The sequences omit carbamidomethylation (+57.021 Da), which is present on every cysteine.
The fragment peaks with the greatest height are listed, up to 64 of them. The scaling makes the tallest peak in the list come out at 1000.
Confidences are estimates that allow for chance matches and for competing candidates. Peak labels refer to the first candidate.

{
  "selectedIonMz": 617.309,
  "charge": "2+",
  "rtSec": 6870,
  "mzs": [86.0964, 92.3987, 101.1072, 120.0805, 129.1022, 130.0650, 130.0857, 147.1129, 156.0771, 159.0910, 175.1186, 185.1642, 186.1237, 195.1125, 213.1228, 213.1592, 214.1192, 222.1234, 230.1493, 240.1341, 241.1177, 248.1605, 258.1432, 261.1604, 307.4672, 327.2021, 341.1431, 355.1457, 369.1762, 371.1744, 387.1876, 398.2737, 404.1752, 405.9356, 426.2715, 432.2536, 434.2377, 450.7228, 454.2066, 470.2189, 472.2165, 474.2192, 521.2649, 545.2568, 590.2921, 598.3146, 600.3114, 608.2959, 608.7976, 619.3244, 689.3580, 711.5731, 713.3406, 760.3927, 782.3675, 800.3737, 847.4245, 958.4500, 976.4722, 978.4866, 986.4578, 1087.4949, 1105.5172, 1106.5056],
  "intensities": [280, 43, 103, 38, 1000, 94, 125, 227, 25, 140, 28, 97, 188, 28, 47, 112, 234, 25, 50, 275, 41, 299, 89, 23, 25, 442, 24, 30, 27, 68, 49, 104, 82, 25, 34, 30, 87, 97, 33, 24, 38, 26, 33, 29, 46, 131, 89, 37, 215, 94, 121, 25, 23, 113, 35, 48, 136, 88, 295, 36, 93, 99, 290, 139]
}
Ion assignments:
  147.1129 y(1) +K
  248.1605 y(2) +T
  434.2377 y(3) +W
  521.2649 y(4) +S
  689.3580 y(6) +AP
  760.3927 y(7) +A
  847.4245 y(8) +S
  976.4722 y(9) +E
  1105.5172 y(10) +E
  258.1432 b(2) +KE
  387.1876 b(3) +E
  474.2192 b(4) +S
  545.2568 b(5) +A
  713.3406 b(7) +AP
  800.3737 b(8) +S
  986.4578 b(9) +W
  1087.4949 b(10) +T
  129.1022 y(1)-H2O
  130.0857 y(1)-NH3
  600.3114 y(5)-H2O
  958.4500 y(9)-H2O
  240.1341 b(2)-H2O
  241.1177 b(2)-NH3
  369.1762 b(3)-H2O
  782.3675 b(8)-H2O
  101.1072 a(1)
  230.1493 a(2)
  608.2959 parent-H2O(2+)
  608.7976 parent-NH3(2+)
  472.2165 int. PSWT
  159.0910 imm(W)
Putative peptide: KEESAAPSWTK
Conf.: 99%
Elemental formula: C54H84N14O19; Cleavages seen: 9 of 10; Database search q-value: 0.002; Residues the ladder does not order: A6-P7

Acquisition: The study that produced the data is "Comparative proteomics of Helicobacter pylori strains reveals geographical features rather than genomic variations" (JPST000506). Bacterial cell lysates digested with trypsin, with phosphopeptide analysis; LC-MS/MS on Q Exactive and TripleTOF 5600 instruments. Recorded for this sample: organism: Helicobacter pylori. The proteins had been digested by trypsin.